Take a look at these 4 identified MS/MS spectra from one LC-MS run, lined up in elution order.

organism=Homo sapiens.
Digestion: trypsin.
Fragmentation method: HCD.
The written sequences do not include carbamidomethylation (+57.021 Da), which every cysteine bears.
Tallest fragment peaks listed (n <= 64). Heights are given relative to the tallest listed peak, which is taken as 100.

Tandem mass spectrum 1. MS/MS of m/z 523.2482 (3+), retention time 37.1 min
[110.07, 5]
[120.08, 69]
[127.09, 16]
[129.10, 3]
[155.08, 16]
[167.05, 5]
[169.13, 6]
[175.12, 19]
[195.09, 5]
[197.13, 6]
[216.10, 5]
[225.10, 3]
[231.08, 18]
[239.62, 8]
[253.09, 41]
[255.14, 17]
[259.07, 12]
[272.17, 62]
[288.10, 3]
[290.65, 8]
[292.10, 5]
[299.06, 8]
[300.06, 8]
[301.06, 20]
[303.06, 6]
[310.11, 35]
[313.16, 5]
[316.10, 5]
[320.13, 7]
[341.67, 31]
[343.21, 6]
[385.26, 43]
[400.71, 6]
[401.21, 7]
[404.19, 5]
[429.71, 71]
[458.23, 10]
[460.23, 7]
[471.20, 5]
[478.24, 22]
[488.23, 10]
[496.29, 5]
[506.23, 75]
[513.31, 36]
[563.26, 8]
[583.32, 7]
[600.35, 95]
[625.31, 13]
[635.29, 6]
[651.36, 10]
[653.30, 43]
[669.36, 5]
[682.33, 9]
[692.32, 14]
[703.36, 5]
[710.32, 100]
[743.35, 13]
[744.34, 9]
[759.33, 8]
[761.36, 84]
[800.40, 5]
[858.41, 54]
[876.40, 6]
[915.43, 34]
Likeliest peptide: DHGPVFGPCSQ[Deamidated]LPR
Probability correct: 99%
Other candidates: none found
Fragment matches: imm. H = 110.07, imm. F = 120.08, GP-28 internal = 127.09, GP internal = 155.08, PV-28 internal = 169.13, y1 = 175.12, HG internal = 195.09, PV internal = 197.13, a2 = 225.10, b2 = 253.09, y2-17 = 255.14, y2 = 272.17, b3-18 = 292.10, b3 = 310.11, y3 = 385.26, b8(2+) = 404.19, y7(2+) = 429.71, a5 = 478.24, b5-18 = 488.23, y4-18 = 496.29, b5 = 506.23, y5-18 = 583.32, a6 = 625.31, b6-18 = 635.29, b6 = 653.30, a7 = 682.33, b7 = 710.32, y6-18 = 743.35, y6-17 = 744.34, y6 = 761.36, y7 = 858.41, y8 = 915.43

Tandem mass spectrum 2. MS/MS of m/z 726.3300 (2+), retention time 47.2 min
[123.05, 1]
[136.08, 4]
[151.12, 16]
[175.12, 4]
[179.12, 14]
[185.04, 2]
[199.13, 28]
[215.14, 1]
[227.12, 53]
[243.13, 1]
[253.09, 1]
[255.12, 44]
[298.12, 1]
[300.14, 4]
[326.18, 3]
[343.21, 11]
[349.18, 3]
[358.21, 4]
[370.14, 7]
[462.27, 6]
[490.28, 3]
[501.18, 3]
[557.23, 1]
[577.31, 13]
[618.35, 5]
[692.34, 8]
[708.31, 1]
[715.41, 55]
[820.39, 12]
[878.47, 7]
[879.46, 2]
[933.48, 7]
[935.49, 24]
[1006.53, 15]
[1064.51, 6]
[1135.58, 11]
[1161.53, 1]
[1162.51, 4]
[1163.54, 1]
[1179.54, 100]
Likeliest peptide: [Acetyl]-MVDMLQDSFPAR
Probability correct: 90%
Other candidates: none found
Fragment matches: y1 = 175.12, b2-18 = 255.12, y3-17 = 326.18, y3 = 343.21, b3-18 = 370.14, y4 = 490.28, b4-18 = 501.18, y5 = 577.31, y6 = 692.34, y7 = 820.39, y8 = 933.48, y9 = 1064.51, y10-18 = 1161.53, y10-17 = 1162.51, y10 = 1179.54

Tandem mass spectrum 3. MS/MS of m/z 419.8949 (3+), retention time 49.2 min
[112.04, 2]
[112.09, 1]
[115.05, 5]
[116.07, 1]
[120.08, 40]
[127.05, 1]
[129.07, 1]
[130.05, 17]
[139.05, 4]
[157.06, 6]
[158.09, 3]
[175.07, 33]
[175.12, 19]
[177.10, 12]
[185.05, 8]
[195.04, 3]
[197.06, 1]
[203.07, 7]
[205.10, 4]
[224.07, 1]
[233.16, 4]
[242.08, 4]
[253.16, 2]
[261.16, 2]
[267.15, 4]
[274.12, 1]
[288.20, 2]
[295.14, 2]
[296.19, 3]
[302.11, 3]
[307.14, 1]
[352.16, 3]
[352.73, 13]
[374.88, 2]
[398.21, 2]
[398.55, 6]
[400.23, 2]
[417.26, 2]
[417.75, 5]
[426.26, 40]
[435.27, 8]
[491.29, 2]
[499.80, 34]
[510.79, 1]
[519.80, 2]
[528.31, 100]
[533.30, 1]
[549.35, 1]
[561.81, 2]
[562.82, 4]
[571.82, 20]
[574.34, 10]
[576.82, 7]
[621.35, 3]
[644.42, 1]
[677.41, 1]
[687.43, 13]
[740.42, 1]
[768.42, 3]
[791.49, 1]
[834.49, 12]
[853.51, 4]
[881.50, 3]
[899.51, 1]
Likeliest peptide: DSGFFLRFIR
Probability correct: 99%
Other candidates: none found
Fragment matches: imm. R-17 = 112.09, imm. F = 120.08, y1-17 = 158.09, a2 = 175.07, y1 = 175.12, GF-28 internal = 177.10, b2-18 = 185.05, b2 = 203.07, GF internal = 205.10, FL-28 internal = 233.16, b3-18 = 242.08, FL internal = 261.16, FF-28 internal = 267.15, y2 = 288.20, FF internal = 295.14, y4(2+) = 296.19, GFF internal = 352.16, y5(2+) = 352.73, y3-18 = 417.26, y6-17(2+) = 417.75, y6(2+) = 426.26, y3 = 435.27, y7-17(2+) = 491.29, y7(2+) = 499.80, y8-17(2+) = 519.80, y8(2+) = 528.31, y9-18(2+) = 562.82, y9(2+) = 571.82, y4-17 = 574.34, y5-17 = 687.43, y6-17 = 834.49

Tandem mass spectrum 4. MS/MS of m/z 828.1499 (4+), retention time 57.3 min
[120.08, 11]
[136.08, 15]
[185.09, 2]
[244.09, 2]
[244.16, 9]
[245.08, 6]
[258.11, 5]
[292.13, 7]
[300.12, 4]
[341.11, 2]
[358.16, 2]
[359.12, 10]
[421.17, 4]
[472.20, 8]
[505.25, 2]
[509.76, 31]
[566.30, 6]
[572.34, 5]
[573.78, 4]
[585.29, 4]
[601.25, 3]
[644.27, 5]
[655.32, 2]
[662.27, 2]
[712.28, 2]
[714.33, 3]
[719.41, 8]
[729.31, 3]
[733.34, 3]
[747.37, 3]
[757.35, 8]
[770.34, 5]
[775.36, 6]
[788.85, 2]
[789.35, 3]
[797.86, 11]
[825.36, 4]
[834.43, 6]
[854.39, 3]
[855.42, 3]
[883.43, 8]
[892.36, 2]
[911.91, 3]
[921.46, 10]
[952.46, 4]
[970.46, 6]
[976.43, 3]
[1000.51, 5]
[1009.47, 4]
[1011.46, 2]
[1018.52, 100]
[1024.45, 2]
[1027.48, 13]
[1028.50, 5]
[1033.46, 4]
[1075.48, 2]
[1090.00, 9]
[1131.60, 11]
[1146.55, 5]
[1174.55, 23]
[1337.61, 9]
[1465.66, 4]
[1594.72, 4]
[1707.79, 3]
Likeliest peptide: VFVHGDDLSGFYQEIDENILPSDFGGTLPK
Probability correct: 99%
Other candidates: none found
Fragment matches: imm. F = 120.08, imm. Y = 136.08, PS internal = 185.09, EN internal = 244.09, y2 = 244.16, DE internal = 245.08, QE internal = 258.11, YQ internal = 292.13, PSD internal = 300.12, DEN-18 internal = 341.11, EID internal = 358.16, DEN internal = 359.12, YQE internal = 421.17, IDEN internal = 472.20, y10(2+) = 509.76, y11(2+) = 566.30, y6 = 572.34, b6 = 655.32, y7 = 719.41, b13(2+) = 733.34, b7 = 770.34, b14-18(2+) = 788.85, b14-18(2+) M+1 = 789.35, b14(2+) = 797.86, y8 = 834.43, b15(2+) = 854.39, b8 = 883.43, b16(2+) = 911.91, y9 = 921.46, b9-18 = 952.46, b9 = 970.46, b17(2+) = 976.43, y10-18 = 1000.51, b10-18 = 1009.47, y10 = 1018.52, b18-18(2+) = 1024.45, b10 = 1027.48, b18(2+) = 1033.46, b19(2+) = 1090.00, y11 = 1131.60, a11 = 1146.55, b11 = 1174.55, b12 = 1337.61, b13 = 1465.66, b14 = 1594.72, b15 = 1707.79